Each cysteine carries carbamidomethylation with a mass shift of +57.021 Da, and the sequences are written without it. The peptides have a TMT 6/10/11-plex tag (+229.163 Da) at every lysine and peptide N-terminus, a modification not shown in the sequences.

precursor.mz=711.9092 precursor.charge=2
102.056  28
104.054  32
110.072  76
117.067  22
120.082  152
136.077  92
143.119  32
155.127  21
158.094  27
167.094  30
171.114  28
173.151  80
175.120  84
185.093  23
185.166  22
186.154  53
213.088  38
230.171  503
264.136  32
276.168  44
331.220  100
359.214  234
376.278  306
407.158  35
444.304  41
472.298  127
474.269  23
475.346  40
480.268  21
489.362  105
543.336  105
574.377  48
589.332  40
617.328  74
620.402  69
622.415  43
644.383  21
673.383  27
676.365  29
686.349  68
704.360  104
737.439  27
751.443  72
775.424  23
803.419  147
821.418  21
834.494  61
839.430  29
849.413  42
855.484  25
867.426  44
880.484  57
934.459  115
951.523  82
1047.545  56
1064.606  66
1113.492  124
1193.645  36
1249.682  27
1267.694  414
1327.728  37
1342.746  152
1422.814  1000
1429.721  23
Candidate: ELAEMMLK
Probability correct: 99%
Alternatives: -
Modified residues: only the fixed ones | Elemental formula: C57[13C]8H113N11[15N]2O17S2 | Mass error: +0.7 ppm | Backbone bonds with an ion: 7 of 7 | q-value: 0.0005 | Residues whose order the peaks leave open: none
Fragment annotation: {"102.056": "immonium E", "104.054": "immonium M", "230.171": "cleaved tag", "331.220": "a1", "359.214": "b1", "376.278": "y1", "444.304": "a2", "472.298": "b2", "489.362": "y2", "543.336": "b3", "620.402": "y3", "751.443": "y4", "775.424": "a5", "803.419": "b5", "880.484": "y5", "934.459": "b6", "951.523": "y6", "1047.545": "b7", "1064.606": "y7", "1422.814": "precursor"}

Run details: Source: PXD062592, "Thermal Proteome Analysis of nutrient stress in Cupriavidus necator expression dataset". The analysed material came from Cupriavidus necator H16. Sample conditions: strain: H16; material: cells. Protease for the digest: trypsin. Instrument | Q Exactive. Peaks come from MaxQuant's processed lists, in which most multiply charged fragments are given as 1+.